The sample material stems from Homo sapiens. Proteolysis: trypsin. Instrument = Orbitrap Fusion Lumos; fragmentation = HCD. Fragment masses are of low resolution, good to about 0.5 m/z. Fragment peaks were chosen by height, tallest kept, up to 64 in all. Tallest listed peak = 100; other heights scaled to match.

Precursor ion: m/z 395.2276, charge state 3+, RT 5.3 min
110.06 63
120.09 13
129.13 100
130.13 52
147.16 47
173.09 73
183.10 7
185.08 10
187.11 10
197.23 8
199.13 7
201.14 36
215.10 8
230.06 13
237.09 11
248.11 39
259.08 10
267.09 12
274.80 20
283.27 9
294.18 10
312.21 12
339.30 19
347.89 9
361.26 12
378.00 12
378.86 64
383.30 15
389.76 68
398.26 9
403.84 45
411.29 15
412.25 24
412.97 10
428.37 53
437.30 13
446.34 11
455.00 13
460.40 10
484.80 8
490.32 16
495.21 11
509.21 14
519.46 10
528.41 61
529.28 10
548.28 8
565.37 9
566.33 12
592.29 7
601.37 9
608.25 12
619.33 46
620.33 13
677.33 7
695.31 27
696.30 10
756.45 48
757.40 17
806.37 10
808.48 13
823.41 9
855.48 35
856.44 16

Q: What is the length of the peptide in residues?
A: The peptide is 10 residues long.

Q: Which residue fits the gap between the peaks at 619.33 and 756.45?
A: The distance between the peaks is 137.12, which fits the residue mass of histidine (H), 137.06.

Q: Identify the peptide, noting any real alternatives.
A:
* KSIVHEEITK | 99%

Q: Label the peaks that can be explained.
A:
110.06,imm(H)
129.13,y1-H2O
147.16,y1
199.13,b2-NH3
215.10,b4++
248.11,y2
283.27,b5++
312.21,b3-NH3
347.89,b6++
361.26,y3
378.86,y6++
411.29,b4-NH3
412.25,b7++
428.37,y7++ or b4
484.80,y8++
490.32,y4
519.46,b9++ or y9-H2O++
528.41,y9++
565.37,b5
619.33,y5
620.33,y5 isotope
677.33,b6-NH3
756.45,y6
757.40,y6 isotope
823.41,b7
855.48,y7
856.44,y7 isotope